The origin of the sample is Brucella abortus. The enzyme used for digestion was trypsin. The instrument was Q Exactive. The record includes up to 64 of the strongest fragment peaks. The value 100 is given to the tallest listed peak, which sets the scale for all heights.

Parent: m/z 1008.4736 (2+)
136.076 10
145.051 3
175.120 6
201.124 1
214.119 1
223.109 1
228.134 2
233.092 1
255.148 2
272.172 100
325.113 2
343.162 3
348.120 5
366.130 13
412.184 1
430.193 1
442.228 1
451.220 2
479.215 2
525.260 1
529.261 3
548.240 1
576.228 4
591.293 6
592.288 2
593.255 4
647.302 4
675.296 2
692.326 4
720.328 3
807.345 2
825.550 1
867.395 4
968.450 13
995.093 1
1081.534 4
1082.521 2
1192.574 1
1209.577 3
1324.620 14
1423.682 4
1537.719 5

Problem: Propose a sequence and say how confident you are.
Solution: YSDLNVDQITFEGFDPR
Assignment confidence: 99%
Other contenders: none in contention

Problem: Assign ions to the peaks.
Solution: 272.17 = y2, 1324.62 = y11, 366.13 = b3, 968.45 = y8, 136.08 = immonium Y, 175.12 = y1, 591.29 = y5, 348.12 = b3-H2O, 1537.72 = y13, 1423.68 = y12, 576.23 = b5-NH3, 1081.53 = y9, 593.26 = b5, 692.33 = b6, 867.40 = y7, 1209.58 = y10, 720.33 = y6, 343.16 = int(DLN), 675.30 = b6-NH3, 807.35 = b7, 451.22 = a4, 479.22 = b4, 255.15 = y2-NH3, 228.13 = int(LN), 430.19 = int(SDLN), 233.09 = b2-H2O, 1192.57 = y10-NH3, 214.12 = int(NV), 223.11 = a2, 442.23 = int(DLNV)

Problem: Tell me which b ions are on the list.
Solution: b3, b4, b5, b6 and b7.

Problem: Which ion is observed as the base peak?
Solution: m/z 272.172: y2, the last 2 residues (PR), charge 1+.